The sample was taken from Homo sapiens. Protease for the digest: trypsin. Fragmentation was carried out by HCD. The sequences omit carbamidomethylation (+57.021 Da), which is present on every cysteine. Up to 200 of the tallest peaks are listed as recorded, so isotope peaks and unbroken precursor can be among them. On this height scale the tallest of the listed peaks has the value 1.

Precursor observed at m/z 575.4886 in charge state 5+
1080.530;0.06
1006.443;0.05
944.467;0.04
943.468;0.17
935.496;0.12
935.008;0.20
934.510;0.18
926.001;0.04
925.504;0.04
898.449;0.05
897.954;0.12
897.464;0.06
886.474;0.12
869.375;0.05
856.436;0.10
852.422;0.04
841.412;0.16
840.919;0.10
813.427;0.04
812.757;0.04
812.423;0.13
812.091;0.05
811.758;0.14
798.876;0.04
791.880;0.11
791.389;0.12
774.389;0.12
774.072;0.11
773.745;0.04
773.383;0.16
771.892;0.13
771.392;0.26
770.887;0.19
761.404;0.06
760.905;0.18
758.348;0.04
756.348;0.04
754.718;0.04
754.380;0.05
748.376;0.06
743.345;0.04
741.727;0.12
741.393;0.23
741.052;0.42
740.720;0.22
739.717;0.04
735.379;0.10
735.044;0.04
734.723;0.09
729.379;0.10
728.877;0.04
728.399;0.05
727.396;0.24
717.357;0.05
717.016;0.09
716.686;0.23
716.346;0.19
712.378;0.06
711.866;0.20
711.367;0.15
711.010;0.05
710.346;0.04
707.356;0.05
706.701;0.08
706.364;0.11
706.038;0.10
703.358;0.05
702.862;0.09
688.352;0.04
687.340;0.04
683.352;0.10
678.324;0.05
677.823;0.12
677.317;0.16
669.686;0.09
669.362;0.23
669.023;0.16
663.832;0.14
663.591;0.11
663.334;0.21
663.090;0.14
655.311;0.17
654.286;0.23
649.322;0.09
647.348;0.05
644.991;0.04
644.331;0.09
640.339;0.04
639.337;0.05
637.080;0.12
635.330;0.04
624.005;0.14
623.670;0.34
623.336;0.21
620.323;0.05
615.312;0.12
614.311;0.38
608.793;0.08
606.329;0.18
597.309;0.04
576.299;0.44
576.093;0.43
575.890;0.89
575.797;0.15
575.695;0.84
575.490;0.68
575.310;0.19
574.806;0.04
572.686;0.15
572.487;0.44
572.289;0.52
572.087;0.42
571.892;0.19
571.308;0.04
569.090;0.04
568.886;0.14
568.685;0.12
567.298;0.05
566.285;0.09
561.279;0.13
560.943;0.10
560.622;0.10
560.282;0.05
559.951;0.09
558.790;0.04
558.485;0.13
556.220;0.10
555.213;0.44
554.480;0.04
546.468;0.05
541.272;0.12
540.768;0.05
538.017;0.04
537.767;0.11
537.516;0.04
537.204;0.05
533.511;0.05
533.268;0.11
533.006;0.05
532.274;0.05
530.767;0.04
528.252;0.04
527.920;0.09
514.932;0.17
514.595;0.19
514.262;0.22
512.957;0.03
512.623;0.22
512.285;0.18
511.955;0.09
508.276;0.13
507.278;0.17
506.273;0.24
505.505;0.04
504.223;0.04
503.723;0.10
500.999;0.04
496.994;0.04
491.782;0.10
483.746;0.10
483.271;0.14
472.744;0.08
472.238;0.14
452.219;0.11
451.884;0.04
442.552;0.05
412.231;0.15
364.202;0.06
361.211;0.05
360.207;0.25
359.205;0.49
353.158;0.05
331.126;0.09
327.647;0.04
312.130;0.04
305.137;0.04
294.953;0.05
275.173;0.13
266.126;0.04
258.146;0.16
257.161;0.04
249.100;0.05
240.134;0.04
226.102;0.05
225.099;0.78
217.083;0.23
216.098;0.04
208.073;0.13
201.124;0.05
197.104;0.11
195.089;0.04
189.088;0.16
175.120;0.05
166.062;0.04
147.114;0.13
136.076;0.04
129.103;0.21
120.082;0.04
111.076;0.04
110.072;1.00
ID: SHSENVSQHPLHVEVLHSEIMAHQK
Estimated confidence: 99%
Other possibilities: nothing close
Modifications: none | Monoisotopic mass: 2872.4039 Da | Bonds covered: 21 of 24 | Protein match: E3 ubiquitin-protein ligase UBR1 (UBR1, Q8IWV7) | Residues: 288-312 | Measured neutral mass: 2872.407 Da
Explained peaks: 110.072 imm H, 111.076 imm H M+1, 129.103 y1-H2O, 147.114 y1, 189.088 internal-SE-CO, 197.104 a2, 216.098 internal-SQ, 217.083 internal-SE, 225.099 b2, 226.102 b2 M+1, 257.161 y2-H2O, 258.146 y2-NH3, 266.126 internal-QH, 275.173 y2, 312.130 b3, 327.647 b6++, 331.126 internal-SEN, 353.158 internal-SQH, 364.202 y6++, 412.231 y3, 451.884 b12+++, 472.238 y8++, 472.744 y8++ M+1, 483.271 y4, 503.723 b9++, 504.223 b9++ M+1, 527.920 b14+++, 528.252 b14+++ M+1, 537.204 b5-H2O, 540.768 y9++, 555.213 b5, 556.220 b5 M+1, 560.943 b15+++, 561.279 b15+++ M+1, 571.892 precursor-H2O^5, 572.087 precursor-NH3^5, 572.289 precursor-NH3^5 M+1, 572.487 precursor-NH3^5 M+2, 572.686 precursor-NH3^5 M+3, 575.490 precursor^5, 575.695 precursor^5 M+1, 575.890 precursor^5 M+2, 576.093 precursor^5 M+3, 597.309 y10++, 608.793 b11++, 614.311 y5, 615.312 y5 M+1, 623.336 y16+++, 623.670 y16+++ M+1, 624.005 y16+++ M+2, 644.331 b17+++, 654.286 b6, 669.023 y17+++, 669.362 y17+++ M+1, 677.317 b12++, 677.823 b12++ M+1, 678.324 b12++ M+2, 702.862 y12-NH3++, 703.358 y12-NH3++ M+1, 711.367 y12++, 711.866 y12++ M+1, 716.346 b19+++, 716.686 b19+++ M+1, 717.016 b19+++ M+2, 727.396 y6, 728.399 y6 M+1, 740.720 y19+++, 741.052 y19+++ M+1, 741.393 y19+++ M+2, 741.727 y19+++ M+3, 760.905 y13++, 761.404 y13++ M+1, 773.745 y20+++, 791.389 b14++, 811.758 y21+++, 812.091 y21+++ M+1, 812.423 y21+++ M+2, 812.757 y21+++ M+3, 840.919 b15++, 856.436 y7, 869.375 b8, 897.464 b16++, 925.504 y16-H2O++, 926.001 y16-H2O++ M+1, 934.510 y16++, 935.008 y16++ M+1, 943.468 y8, 944.467 y8 M+1, 1006.443 b9, 1080.530 y9